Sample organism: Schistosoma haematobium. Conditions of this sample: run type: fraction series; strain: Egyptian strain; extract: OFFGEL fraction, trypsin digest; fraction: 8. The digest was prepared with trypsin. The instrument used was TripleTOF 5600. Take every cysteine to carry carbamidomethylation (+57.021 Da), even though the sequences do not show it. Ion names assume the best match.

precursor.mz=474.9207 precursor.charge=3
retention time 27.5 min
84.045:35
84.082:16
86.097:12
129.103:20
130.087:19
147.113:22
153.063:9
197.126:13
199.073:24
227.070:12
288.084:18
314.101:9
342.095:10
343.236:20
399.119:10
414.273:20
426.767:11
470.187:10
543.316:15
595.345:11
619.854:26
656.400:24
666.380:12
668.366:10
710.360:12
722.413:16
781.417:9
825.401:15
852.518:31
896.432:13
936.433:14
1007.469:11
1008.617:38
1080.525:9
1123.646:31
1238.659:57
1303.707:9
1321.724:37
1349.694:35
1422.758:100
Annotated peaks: 147.113 (y1 +K) | 1321.724 (y12) | 543.316 (b5) | 129.103 (y1-H2O) | 130.087 (y1-NH3) | 1303.707 (y12-H2O) | 84.045 (immonium E-H2O) | 84.082 (immonium K-NH3) | 86.097 (immonium L/I)
Ranking:
  TTLNLGSLEPSYK [strong, 90%]
Formula: C63H103N15O22 | Calculated monoisotopic mass: 1421.7402 Da | Precursor mass error: +0.0 ppm | Share of listed intensity explained: 22% | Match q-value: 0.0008 | Precursor neutral mass: 1421.740 Da | Residues the ladder does not order: T2-L5, G6-Y12